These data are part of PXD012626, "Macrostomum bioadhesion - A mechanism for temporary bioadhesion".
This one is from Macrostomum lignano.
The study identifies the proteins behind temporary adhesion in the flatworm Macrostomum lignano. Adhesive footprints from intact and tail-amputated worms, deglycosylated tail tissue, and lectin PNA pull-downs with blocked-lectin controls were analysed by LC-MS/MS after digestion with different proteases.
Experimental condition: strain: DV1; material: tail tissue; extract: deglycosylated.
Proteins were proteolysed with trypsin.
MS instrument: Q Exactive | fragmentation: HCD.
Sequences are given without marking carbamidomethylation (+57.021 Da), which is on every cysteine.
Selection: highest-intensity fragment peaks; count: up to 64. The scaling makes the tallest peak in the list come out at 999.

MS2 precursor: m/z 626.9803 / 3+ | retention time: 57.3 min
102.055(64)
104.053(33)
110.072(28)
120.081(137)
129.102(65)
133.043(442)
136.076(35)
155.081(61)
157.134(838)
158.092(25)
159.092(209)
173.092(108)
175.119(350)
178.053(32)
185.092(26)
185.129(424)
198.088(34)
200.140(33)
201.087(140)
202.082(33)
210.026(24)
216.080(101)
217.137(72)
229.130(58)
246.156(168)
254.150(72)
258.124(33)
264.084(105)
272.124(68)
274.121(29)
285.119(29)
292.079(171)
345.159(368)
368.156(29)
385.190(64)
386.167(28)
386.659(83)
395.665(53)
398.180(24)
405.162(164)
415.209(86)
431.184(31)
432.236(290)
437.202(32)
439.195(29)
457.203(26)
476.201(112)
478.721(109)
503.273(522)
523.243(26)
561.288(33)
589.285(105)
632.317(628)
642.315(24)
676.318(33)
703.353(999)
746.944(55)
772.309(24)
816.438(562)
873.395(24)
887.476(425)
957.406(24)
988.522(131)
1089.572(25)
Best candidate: ALCMLSNTTAIAEAWAR
Reliability: very high, 99%
Other possibilities: none in contention
Precursor mass error: +3.3 ppm
Explained intensity: 85%
Bond coverage: 15 of 16
Residues the ladder does not order: A1-L2
Peak annotations: imm. E 102.06, imm. M 104.05, imm. C(cam) 133.04, int. TA-H2O 155.08, a2 157.13, y1-NH3 158.09, imm. W 159.09, int. TA 173.09, y1 175.12, b2 185.13, int. AE 201.09, int. SN 202.08, y2-NH3 229.13, y2 246.16, int. AW 258.12, int. CM-CO 264.08, int. AEA 272.12, int. LC 274.12, int. CM 292.08, b3 345.16, int. LCM 405.16, y3-NH3 415.21, y3 432.24, b4 476.20, y4 503.27, a5 561.29, b5 589.29, y5 632.32, b6 676.32, y6 703.35, y7 816.44, b8-H2O 873.40, y8 887.48, y9 988.52, y10 1089.57